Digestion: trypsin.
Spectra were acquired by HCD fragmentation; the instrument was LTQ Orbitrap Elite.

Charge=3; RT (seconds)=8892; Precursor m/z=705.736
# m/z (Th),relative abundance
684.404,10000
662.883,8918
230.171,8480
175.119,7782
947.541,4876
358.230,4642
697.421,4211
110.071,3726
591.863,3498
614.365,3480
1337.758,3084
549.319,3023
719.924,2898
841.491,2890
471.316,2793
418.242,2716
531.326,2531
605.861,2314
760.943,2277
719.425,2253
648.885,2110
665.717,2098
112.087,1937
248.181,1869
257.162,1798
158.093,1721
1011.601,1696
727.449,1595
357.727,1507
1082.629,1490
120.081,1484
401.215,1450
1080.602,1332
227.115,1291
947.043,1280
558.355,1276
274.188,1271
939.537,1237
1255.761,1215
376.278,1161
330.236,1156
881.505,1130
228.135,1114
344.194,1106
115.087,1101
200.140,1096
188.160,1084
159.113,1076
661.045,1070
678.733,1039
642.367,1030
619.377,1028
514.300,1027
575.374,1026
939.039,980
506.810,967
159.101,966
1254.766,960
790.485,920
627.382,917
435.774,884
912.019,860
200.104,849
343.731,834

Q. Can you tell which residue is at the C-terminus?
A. Arginine, i.e. R.

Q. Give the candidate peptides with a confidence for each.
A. [TMT6plex]-QISRPSAAGINLM[Oxidation]IGSVR (confidence 99%)

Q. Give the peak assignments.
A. y1 (175.119), y2 (274.188), y4 (418.242), y5 (531.326), b1 (358.230), b2 (471.316), b4++ (357.727), b9++ (549.319), b10++ (605.861), b11++ (662.883), b12++ (719.425), y1-NH3 (158.093), y2-NH3 (257.162), y3-NH3 (344.194), y4-NH3 (401.215), y5-NH3 (514.300), y6-CH4SO (614.365), y7-CH4SO (727.449), y8-CH4SO (841.491), y10-CH4SO (1011.601), y11-CH4SO (1082.629), y14-CH4SO (1337.758), b4-NH3 (697.421), b6-NH3 (881.505), b9-NH3 (1080.602), a1 (330.236), prec-CH4SO+++ (684.404), int. AAG (200.104), R-NH3 immonium (112.087), intact tag (230.171), b12++ isotope (719.924)

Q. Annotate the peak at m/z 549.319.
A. Ion: b9++. m/z: 549.319. Corresponds to the first 9 residues (QISRPSAAG), charge 2+.

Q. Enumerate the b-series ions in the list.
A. b1, b2, b4, b9, b10, b11 and b12.

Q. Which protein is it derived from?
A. ATP-dependent RNA helicase A (Dhx9, O70133), residues 1138 to 1155.